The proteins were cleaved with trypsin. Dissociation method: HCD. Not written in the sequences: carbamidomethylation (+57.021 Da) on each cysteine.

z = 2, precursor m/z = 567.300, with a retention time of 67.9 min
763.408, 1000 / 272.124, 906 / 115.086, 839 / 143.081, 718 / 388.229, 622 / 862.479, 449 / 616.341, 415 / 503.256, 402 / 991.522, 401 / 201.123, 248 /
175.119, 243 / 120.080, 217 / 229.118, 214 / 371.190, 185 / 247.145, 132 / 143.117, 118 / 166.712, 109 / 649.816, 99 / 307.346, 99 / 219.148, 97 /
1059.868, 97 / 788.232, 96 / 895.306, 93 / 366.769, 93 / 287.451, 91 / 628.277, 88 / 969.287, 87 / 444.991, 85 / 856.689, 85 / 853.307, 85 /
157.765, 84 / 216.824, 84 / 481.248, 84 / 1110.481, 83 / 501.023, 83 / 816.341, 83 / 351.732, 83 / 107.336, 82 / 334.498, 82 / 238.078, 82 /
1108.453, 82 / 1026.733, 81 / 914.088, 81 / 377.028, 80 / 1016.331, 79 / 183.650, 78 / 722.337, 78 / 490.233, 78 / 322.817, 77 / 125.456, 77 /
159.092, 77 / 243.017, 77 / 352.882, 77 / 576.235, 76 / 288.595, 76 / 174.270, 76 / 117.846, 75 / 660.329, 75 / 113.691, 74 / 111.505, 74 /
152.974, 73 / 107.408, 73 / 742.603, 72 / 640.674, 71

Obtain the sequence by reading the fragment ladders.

With a charge of 2+, the precursor at m/z 567.300 amounts to 1132.585 Da as a neutral molecule.

y-ion series, C-terminus onward, starting at 19.018 (water plus a proton):
y1 175.119: +156.101 = R
y(n) 388.229: +213.110 = tentatively G + R, or N + V, order unknown
y(n) 503.256: +115.027 = D
y(n) 616.341: +113.085 = L/I
y(n) 763.408: +147.067 = F
y(n) 862.479: +99.071 = V
y(n) 991.522: +129.043 = E
From the last y ion up to MH+: 142.07 = possibly A + A

Series: b; read from: N-terminus; start: a proton (1.007):
b(n) 143.081: +142.074 = possibly A + A
b(n) 272.124: +129.043 = E
b(n) 371.190: +99.066 = V

Reading, N- to C-terminus: [gap 142.074]EVFLD[gap 213.110]R (unresolved stretches are given as masses). Each L may be isoleucine.

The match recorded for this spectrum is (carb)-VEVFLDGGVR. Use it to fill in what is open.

(carb)-V accounts for the 142.074 gap (calc. 142.074).
GGV accounts for the 213.110 gap (calc. 213.111).
The peptide's calculated mass is 1132.588 Da.

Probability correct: 99%
Annotation: 115.09 = a1, 120.08 = F immonium, 143.08 = b1, 175.12 = y1, 201.12 = internal-EV-CO, 219.15 = internal-VF-CO, 229.12 = internal-EV, 247.15 = internal-VF, 272.12 = b2, 371.19 = b3, 388.23 = y4, 503.26 = y5, 616.34 = y6, 763.41 = y7, 862.48 = y8, 991.52 = y9